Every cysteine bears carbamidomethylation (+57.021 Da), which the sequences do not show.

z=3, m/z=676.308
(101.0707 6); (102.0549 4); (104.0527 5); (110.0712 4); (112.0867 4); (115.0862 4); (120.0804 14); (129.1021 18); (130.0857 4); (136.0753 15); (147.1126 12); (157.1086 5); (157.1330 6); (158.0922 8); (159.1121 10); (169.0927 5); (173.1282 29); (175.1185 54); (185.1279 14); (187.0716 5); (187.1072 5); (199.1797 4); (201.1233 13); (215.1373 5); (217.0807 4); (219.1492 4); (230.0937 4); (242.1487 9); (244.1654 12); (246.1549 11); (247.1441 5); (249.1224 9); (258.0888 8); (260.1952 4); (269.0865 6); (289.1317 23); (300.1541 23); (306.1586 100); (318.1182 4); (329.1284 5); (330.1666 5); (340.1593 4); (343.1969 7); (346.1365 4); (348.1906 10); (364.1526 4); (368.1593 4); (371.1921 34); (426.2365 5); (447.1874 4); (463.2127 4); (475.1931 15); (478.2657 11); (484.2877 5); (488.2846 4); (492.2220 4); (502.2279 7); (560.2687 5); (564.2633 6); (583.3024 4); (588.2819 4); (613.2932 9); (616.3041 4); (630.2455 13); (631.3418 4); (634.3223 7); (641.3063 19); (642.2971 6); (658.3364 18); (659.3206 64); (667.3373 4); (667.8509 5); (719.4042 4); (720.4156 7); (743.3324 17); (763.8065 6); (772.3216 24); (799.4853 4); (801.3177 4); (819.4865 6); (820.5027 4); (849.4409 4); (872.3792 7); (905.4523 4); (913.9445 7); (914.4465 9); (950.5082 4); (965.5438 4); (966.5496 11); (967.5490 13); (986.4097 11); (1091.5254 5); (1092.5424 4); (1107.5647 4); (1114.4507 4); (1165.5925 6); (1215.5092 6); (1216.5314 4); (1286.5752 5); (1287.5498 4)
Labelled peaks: {"y1+ +R": 175.1185, "y2+ +A": 246.1549, "y6+": 630.2455, "y7+ +L": 743.3324, "y8+ +E": 872.3792, "y9+ +N": 986.4097, "y11+ +TQ": 1215.5092, "y12+ +A": 1286.5752, "y14++ +PC": 772.3216, "b2+ +AD": 187.0716, "b3+ +I": 300.1541, "b4+ +A": 371.1921, "y1-H2O+": 157.1086, "y1-NH3+": 158.0922, "y4-NH3++": 230.0937, "y14-NH3++": 763.8065, "a4+": 343.1969, "int(PCA)": 329.1284, "imm Q": 101.0707, "imm E": 102.0549, "imm R-NH3": 112.0867}
First choice: ADIALPCATQNELN(-nh3)GDDAR
Match probability: 0.70
Precursor neutral mass: 2025.902 Da

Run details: The digesting enzyme was trypsin. Acquisition details: instrument Orbitrap Exploris 480, fragmentation HCD.